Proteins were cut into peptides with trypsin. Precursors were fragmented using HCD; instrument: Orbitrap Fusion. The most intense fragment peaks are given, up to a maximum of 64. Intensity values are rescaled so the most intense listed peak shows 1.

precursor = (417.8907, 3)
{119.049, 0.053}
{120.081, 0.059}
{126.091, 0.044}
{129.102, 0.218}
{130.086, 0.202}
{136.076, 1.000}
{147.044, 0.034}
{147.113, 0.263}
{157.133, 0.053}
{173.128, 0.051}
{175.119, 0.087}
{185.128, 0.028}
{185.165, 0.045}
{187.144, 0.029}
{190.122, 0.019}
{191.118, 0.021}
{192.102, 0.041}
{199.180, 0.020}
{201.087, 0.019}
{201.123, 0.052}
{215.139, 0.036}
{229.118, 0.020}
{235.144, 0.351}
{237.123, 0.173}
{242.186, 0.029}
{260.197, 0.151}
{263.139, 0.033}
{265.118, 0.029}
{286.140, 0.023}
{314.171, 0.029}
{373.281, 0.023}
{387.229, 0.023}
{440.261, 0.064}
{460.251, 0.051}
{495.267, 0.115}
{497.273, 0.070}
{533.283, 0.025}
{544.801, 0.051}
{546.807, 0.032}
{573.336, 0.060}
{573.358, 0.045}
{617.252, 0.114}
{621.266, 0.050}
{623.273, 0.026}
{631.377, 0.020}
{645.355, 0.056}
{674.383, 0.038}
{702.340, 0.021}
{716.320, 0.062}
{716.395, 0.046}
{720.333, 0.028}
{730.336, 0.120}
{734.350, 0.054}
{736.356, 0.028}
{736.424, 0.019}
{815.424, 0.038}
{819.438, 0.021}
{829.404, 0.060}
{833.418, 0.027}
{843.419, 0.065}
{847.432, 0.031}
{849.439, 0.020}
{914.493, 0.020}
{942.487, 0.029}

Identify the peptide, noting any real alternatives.
  YVTDRDEILK (very high, 99%)

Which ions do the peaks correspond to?
147.113 is y1 | 260.197 is y2 | 373.281 is y3 | 187.144 is y3++ | 387.229 is y6++ | 495.267 is y8++ | 544.801 is y9++ | 263.139 is b2 | 129.102 is y1-H2O | 130.086 is y1-NH3 | 242.186 is y2-H2O | 235.144 is a2 | 173.128 is VT-CO internal | 201.123 is VT internal | 136.076 is Imm-Y

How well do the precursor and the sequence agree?
The theoretical value, m/z 417.8908, yields a relative error of -0.3 ppm.